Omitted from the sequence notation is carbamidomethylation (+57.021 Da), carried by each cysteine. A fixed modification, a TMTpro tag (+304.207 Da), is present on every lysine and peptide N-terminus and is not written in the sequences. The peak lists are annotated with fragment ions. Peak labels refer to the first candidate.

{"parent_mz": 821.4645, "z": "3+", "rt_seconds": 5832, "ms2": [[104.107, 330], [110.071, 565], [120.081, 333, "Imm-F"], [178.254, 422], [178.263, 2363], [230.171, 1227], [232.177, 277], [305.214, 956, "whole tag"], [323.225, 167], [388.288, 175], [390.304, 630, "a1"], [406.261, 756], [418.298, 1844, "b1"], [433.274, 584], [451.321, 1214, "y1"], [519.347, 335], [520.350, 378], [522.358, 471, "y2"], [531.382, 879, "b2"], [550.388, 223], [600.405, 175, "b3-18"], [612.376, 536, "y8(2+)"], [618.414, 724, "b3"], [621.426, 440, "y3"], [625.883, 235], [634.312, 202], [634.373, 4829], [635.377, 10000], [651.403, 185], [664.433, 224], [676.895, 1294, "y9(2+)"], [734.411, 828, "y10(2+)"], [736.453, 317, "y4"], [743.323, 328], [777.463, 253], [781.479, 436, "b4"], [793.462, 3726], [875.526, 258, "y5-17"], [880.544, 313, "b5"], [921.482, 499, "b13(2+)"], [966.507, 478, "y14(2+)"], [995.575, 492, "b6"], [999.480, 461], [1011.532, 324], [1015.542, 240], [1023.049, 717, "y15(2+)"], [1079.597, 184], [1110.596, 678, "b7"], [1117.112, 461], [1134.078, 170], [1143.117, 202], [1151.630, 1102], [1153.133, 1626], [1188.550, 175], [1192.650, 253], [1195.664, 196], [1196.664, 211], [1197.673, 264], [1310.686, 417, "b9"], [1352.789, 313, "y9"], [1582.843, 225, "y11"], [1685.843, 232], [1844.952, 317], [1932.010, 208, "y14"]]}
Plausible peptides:
* LLSYVDDEAFIRDVAK [high, 99%]
Mods: only the fixed ones; Formula: C100[13C]14H182N22[15N]4O33; Calculated mass: 2461.3714 Da; Error: +0.1 ppm; Bond coverage: 13 of 15; Order not fixed by the main ion series: F10-R12

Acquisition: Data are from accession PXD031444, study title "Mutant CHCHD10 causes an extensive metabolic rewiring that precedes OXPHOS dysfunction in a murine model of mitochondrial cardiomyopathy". The sample was taken from Mus musculus. Enzyme used for proteolysis: trypsin. The fragmentation method was HCD, and the measurements were made on Orbitrap Fusion Lumos.